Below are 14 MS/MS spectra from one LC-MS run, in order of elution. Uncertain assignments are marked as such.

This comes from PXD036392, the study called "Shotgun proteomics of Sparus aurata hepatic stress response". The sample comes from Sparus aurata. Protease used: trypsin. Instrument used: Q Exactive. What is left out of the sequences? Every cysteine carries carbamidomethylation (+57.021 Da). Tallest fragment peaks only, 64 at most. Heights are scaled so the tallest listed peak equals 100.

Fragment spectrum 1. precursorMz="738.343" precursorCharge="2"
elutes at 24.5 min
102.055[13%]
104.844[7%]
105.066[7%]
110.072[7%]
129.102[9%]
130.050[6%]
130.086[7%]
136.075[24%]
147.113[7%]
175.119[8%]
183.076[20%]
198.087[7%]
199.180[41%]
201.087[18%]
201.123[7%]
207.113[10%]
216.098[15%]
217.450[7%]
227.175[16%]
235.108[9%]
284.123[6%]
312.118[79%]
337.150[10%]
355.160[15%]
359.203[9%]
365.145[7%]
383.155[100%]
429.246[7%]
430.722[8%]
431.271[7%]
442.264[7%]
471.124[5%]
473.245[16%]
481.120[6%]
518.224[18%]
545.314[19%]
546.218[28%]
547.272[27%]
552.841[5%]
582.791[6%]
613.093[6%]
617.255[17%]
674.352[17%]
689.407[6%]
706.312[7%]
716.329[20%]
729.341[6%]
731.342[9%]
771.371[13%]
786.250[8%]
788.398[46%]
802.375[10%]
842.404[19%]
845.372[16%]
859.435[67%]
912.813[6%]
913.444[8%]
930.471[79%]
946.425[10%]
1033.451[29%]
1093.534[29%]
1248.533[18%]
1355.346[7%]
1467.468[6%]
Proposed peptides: {"[Gln->pyro-Glu]-QAEAYAANENQRK": "very likely"}
Explained intensity: 67%
Protein match: Dipeptidyl peptidase 3 (DPP3, A0A671VN76)
Measured neutral mass: 1474.671 Da
Order not shown by the fragments: Q1-A2, Q11-R12
Peaks accounted for: 147.113 is y1, 431.271 is y3, 545.314 is y4, 674.352 is y5, 788.398 is y6, 859.435 is y7, 930.471 is y8, 1093.534 is y9, 547.272 is y9 2+, 582.791 is y10 2+, 183.076 is b2, 312.118 is b3, 383.155 is b4, 546.218 is b5, 617.255 is b6, 129.102 is y1-H2O, 130.086 is y1-NH3, 771.371 is y6-NH3, 842.404 is y7-NH3, 913.444 is y8-NH3, 365.145 is b4-H2O, 284.123 is a3, 355.160 is a4, 518.224 is a5, 729.341 is prec-H2O 2+, 201.087 is internal AE, 207.113 is internal AY-CO, 235.108 is internal AY, 102.055 is E immonium, 136.075 is Y immonium
Probable co-eluting peptide: LLSQSTEQDNPSR, charge 2, m/z 737.86; its peaks: 175.119 is y1, 227.175 is b2, 359.203 is y3, 442.264 is b4, 473.245 is y4, 716.329 is y6, 845.372 is y7, 946.425 is y8, 1033.451 is y9

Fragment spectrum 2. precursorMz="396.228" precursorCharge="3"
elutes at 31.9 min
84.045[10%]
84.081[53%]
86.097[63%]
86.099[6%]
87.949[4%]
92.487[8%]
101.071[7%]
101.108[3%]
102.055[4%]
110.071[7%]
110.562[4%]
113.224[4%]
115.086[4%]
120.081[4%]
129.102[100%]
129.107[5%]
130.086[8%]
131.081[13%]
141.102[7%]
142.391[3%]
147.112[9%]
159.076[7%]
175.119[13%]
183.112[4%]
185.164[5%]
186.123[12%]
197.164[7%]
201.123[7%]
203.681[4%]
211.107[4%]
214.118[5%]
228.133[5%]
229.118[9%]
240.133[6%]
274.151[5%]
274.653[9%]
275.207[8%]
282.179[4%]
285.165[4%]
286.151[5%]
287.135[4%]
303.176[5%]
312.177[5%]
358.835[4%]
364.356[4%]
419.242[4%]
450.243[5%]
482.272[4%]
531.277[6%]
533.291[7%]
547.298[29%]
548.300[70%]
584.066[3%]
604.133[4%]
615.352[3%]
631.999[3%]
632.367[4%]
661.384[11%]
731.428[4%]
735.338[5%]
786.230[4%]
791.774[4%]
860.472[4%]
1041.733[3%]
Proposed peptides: {"LNVEVVEEKK": "near certain"}
Explained intensity: 44%
Protein match: Vitamin K-dependent gamma-carboxylase (GGCX, A1KXW0)
Measured neutral mass: 1185.662 Da
Order not shown by the fragments: L1-N2
Peaks accounted for: 147.112 is y1, 275.207 is y2, 533.291 is y4, 731.428 is y6, 860.472 is y7, 228.133 is b2, 129.102 is y1-H2O, 130.086 is y1-NH3, 211.107 is b2-NH3, 84.045 is E-H2O immonium, 84.081 is K-NH3 immonium, 86.097 is L/I immonium, 101.108 is K immonium, 102.055 is E immonium

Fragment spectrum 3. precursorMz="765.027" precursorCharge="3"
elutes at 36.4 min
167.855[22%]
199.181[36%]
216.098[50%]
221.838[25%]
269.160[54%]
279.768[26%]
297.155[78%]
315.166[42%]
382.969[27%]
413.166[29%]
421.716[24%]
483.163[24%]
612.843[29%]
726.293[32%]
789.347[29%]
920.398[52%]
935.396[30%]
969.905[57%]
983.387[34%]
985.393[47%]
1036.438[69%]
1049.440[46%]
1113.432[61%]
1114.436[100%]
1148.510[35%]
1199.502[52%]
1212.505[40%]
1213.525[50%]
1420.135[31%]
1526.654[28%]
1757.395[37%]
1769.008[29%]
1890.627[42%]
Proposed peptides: {"LLKPGEEPTEYTDDEEGKDK": "very likely"}
Explained intensity: 20%
Protein match: Membrane-associated progesterone receptor component 1 (PGRMC1, A0A671UIM2)
Measured neutral mass: 2292.059 Da
Order not shown by the fragments: L1-K3, P4-E7, P8-E10, D13-K20
Peaks accounted for: 935.396 is y8, 1036.438 is y9, 1199.502 is y10, 1526.654 is y13, 969.905 is y17 2+, 199.181 is a2

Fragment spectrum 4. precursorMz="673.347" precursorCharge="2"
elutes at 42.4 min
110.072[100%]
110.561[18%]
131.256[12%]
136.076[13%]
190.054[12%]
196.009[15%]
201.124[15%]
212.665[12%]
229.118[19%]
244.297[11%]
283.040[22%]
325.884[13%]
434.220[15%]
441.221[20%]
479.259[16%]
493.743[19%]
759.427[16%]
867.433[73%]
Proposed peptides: {"DLLHPTIDHER": "very likely"}
Explained intensity: 66%
Protein match: 40S ribosomal protein S27 (rps27l, A0A671UH21)
Measured neutral mass: 1344.679 Da
Order not shown by the fragments: D1-L2, L3-H4, P5-D8, H9-R11
Peaks accounted for: 441.221 is y3, 867.433 is y7, 434.220 is y7 2+, 229.118 is b2, 479.259 is b4, 493.743 is y8-H2O 2+, 201.124 is a2, 110.072 is H immonium

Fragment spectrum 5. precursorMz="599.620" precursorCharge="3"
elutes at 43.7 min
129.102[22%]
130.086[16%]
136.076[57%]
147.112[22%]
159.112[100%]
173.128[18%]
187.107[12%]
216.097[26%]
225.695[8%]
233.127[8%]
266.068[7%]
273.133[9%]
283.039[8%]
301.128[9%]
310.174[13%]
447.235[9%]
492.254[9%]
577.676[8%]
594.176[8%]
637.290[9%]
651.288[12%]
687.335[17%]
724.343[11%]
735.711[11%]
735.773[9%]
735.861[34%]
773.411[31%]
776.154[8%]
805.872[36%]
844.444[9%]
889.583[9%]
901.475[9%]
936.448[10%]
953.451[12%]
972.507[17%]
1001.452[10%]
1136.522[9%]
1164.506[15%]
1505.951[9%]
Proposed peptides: {"SVYGDDREDVTLHYK": "very likely"}
Explained intensity: 48%
Protein match: protein-glutamine gamma-glutamyltransferase (tgm2l, A0A671VEC6)
Measured neutral mass: 1795.838 Da
Order not shown by the fragments: S1-V2, G4-L12
Peaks accounted for: 147.112 is y1, 310.174 is y2, 447.235 is y3, 724.343 is y12 2+, 805.872 is y13 2+, 187.107 is b2, 129.102 is y1-H2O, 130.086 is y1-NH3, 159.112 is a2, 273.133 is internal HY-CO, 301.128 is internal HY, 136.076 is Y immonium

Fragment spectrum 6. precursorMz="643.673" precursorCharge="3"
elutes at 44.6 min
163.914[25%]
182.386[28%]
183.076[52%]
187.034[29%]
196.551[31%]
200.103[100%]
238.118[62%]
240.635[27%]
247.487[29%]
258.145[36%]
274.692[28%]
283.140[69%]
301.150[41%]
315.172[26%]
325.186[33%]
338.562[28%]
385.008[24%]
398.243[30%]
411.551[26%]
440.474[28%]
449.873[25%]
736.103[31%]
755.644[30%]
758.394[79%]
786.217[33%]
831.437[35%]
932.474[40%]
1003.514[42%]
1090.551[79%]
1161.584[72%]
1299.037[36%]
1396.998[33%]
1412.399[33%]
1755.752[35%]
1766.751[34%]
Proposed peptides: {"AQTLPASVASATAESSPGKR": "very likely"}
Explained intensity: 47%
Protein match: Spectrin beta chain (SPTBN1, A0A671WI59)
Measured neutral mass: 1927.997 Da
Order not shown by the fragments: A1-Q2, P5-V8, A13-R20
Peaks accounted for: 831.437 is y8, 932.474 is y9, 1003.514 is y10, 1090.551 is y11, 1161.584 is y12, 758.394 is y16 2+, 200.103 is b2, 301.150 is b3, 183.076 is b2-NH3, 283.140 is b3-H2O, 258.145 is internal ASV

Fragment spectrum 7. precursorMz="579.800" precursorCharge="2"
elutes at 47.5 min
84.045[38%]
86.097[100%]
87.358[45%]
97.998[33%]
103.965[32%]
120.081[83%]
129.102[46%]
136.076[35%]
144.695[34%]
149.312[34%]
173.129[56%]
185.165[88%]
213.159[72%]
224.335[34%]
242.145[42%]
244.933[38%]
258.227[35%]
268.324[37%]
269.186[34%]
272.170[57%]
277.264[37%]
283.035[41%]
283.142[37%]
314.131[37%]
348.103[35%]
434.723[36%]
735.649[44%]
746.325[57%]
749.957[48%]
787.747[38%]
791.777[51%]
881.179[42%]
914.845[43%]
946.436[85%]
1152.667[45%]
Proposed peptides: {"VLTVDNMNPR": "very likely"}
Explained intensity: 28%
Measured neutral mass: 1157.585 Da
Order not shown by the fragments: V1-L2, T3-V4, D5-N8, P9-R10
Peaks accounted for: 272.170 is y2, 746.325 is y6, 946.436 is y8, 213.159 is b2, 185.165 is a2, 86.097 is L/I immonium

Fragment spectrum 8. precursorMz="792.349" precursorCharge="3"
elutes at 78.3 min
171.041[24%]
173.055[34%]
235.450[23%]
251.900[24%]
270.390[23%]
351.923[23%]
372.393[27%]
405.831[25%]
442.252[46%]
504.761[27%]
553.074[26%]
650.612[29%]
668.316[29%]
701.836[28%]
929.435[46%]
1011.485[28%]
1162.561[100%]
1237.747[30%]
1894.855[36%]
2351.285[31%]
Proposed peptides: {"DGESEPGEFQHPAEGGWVYQR": "toss-up"}
Measured neutral mass: 2374.025 Da
Peaks accounted for: 1162.561 is y10, 929.435 is y16 2+, 173.055 is b2

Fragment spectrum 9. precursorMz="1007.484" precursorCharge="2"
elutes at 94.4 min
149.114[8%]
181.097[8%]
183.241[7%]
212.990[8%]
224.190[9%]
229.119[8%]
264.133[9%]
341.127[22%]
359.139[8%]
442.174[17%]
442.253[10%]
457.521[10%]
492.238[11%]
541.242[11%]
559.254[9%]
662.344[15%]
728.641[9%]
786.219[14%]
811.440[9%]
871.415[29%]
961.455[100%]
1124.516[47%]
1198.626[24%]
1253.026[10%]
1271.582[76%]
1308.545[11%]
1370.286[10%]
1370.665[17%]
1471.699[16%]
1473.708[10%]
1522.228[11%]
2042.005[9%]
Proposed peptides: {"AIPTCTVFYPSDAVSTER": "very likely"}
Explained intensity: 53%
Protein match: Transketolase (TKTL2, A0A671USA3)
Measured neutral mass: 2012.953 Da
Order not shown by the fragments: A1-C5, T6-V7, P10-D12, A13-V14, S15-R18
Peaks accounted for: 492.238 is y4, 662.344 is y6, 961.455 is y9, 1124.516 is y10, 1271.582 is y11, 1471.699 is y13, 341.127 is internal PTC-H2O, 359.139 is internal PTC, 559.254 is internal PTCTV

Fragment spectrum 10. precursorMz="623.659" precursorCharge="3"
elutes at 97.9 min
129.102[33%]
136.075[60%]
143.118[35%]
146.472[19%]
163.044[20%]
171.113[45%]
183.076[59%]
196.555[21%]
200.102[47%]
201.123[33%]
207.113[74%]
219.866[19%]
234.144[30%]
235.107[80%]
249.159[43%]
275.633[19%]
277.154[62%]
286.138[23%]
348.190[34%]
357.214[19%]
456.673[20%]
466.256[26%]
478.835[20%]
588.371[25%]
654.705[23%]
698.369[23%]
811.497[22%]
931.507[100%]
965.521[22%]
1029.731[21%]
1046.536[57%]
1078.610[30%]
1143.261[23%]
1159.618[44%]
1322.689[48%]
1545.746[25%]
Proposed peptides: {"AQSFIYIDPTKIEESK": "very likely"}
Explained intensity: 43%
Measured neutral mass: 1867.955 Da
Order not shown by the fragments: A1-Q2, S3-I5, P9-E14, S15-K16
Peaks accounted for: 234.144 is y2, 931.507 is y8, 466.256 is y8 2+, 1046.536 is y9, 1159.618 is y10, 1322.689 is y11, 200.102 is b2, 129.102 is y1-H2O, 183.076 is b2-NH3, 348.190 is internal SFI, 698.369 is internal PTKIEE, 136.075 is Y immonium

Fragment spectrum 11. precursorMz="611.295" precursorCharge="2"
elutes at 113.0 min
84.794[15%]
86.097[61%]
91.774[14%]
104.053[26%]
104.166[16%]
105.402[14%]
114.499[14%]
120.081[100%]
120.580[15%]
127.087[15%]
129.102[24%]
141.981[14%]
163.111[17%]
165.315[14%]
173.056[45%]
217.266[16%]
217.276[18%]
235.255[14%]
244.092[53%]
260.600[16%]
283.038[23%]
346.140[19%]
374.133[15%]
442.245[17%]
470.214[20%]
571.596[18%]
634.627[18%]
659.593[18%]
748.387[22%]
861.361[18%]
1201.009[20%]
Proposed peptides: {"DGAMVDMLLEK": "very likely"}
Explained intensity: 32%
Protein match: Flotillin (FLOT1, A0A671YMV4)
Measured neutral mass: 1220.575 Da
Order not shown by the fragments: D1-G2, M4-V5, D6-K11
Peaks accounted for: 748.387 is y6, 173.056 is b2, 244.092 is b3, 129.102 is y1-H2O, 86.097 is L/I immonium, 104.053 is M immonium

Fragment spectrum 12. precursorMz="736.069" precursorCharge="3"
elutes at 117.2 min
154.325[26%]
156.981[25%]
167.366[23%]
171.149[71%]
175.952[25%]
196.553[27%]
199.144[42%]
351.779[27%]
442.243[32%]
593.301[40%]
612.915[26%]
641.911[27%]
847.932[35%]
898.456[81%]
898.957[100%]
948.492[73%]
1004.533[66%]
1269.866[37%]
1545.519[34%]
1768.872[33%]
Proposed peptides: {"VVLVTGAGGGIGREYALAFAER": "toss-up"}
Measured neutral mass: 2205.185 Da
Peaks accounted for: 593.301 is y5, 847.932 is y17 2+, 898.456 is y18 2+, 1004.533 is y20 2+, 199.144 is b2, 171.149 is a2, 898.957 is y18 2+ M+1

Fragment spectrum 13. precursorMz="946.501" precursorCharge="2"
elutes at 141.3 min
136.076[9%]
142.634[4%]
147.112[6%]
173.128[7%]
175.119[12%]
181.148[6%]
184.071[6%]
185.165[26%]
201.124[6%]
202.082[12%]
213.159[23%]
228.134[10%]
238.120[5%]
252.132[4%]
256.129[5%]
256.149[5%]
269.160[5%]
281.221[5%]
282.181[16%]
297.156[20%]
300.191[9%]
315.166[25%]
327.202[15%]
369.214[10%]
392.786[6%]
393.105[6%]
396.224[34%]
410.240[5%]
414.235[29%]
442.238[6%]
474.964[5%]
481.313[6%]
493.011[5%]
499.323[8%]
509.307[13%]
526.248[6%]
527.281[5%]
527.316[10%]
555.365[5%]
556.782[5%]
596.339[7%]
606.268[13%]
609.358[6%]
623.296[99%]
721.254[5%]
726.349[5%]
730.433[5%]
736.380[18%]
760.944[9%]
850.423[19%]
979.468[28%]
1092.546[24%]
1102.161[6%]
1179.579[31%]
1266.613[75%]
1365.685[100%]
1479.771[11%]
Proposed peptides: {"VLNSIVSSLENIPYGMR": "near certain"}
Explained intensity: 82%
Protein match: IQ motif containing GTPase activating protein 2 (IQGAP2, A0A671TM12)
Measured neutral mass: 1890.987 Da
Order not shown by the fragments: V1-L2, Y14-M16
Peaks accounted for: 175.119 is y1, 526.248 is y4, 623.296 is y5, 736.380 is y6, 850.423 is y7, 979.468 is y8, 1092.546 is y9, 1179.579 is y10, 1266.613 is y11, 1365.685 is y12, 213.159 is b2, 327.202 is b3, 414.235 is b4, 527.316 is b5, 606.268 is y5-NH3, 396.224 is b4-H2O, 509.307 is b5-H2O, 609.358 is b6-NH3, 185.165 is a2, 499.323 is a5, 173.128 is internal SI-CO, 184.071 is internal NS-H2O, 201.124 is internal SI, 202.082 is internal NS, 228.134 is internal LN, 282.181 is internal SIV-H2O, 297.156 is internal LNS-H2O, 300.191 is internal SIV, 315.166 is internal LNS, 136.076 is Y immonium

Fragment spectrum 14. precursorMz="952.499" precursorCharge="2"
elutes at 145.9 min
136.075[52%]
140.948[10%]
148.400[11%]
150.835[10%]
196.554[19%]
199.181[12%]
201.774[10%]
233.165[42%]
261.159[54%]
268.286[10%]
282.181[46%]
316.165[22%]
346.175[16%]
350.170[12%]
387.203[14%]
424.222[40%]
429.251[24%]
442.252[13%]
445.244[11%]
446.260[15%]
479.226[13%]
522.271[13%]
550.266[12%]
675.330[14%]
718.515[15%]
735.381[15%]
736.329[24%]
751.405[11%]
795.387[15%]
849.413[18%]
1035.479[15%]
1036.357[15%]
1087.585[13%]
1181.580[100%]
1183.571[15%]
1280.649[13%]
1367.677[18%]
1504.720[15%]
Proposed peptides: {"LFYLSVPAFAYADIADK": "very likely"}
Explained intensity: 50%
Protein match: Hexose-6-phosphate dehydrogenase/glucose 1-dehydrogenase (H6PD, A0A671WC99)
Measured neutral mass: 1902.983 Da
Order not shown by the fragments: L1-F2, P7-A10, Y11-D13, I14-K17
Peaks accounted for: 446.260 is y4, 795.387 is y7, 1181.580 is y11, 1280.649 is y12, 1367.677 is y13, 261.159 is b2, 424.222 is b3, 233.165 is a2, 316.165 is internal PAF, 387.203 is internal PAFA, 550.266 is internal PAFAY, 136.075 is Y immonium